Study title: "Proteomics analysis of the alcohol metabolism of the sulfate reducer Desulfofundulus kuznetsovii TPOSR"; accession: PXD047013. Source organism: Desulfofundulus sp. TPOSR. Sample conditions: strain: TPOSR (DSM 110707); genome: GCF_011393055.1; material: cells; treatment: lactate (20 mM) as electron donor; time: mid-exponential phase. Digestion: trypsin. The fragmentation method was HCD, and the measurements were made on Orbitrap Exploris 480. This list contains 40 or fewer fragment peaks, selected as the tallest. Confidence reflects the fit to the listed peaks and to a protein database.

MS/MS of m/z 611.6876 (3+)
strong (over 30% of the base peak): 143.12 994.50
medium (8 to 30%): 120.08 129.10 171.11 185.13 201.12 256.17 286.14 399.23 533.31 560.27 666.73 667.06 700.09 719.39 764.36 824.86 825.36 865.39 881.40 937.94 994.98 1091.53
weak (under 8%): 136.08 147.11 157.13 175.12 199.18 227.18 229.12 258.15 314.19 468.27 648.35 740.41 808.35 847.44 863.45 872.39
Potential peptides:
1. LAAVAITNGQEILAHVGR	tentative
Ions assigned:
ion	m/z
y1	175.12
y4	468.27
b2	185.13
b3	256.17
y3-NH3	314.19
a2	157.13